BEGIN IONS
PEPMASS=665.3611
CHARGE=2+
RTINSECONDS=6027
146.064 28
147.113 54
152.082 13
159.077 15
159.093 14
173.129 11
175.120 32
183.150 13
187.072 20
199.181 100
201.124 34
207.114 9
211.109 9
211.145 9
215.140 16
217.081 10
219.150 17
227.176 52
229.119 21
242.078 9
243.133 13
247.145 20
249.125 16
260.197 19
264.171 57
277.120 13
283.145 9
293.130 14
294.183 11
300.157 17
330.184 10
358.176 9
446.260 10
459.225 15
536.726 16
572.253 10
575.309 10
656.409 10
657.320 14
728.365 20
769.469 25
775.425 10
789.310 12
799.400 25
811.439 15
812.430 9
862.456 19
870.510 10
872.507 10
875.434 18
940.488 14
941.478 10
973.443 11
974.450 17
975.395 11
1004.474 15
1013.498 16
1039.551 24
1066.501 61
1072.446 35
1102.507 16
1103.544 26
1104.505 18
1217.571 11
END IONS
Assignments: 147.113 is y1 +K; 260.197 is y2 +L; 728.365 is y6; 875.434 is y7 +F; 1004.474 is y8 +E; 1103.544 is y9 +V; 227.176 is b2 +II; 811.439 is y7-CH4SO; 1039.551 is y9-CH4SO; 199.181 is a2
Matches:
1. IIVEFASM[+15.9949]YLK (near certain)
Calculated monoisotopic mass: 1328.7050 Da
Error: +2.0 ppm
Intensity explained: 28%
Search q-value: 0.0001
Measured neutral mass: 1328.708 Da
Stretches of unproven order: A6-Y9

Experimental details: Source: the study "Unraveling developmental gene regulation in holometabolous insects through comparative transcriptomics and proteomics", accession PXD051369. The sample is from Bombyx mori. Experimental condition: material: whole animal; time: pupa, day 3 post-pupation; stage: pupa. Digest: trypsin. The spectra come from Orbitrap Exploris 480, and fragmentation was by HCD.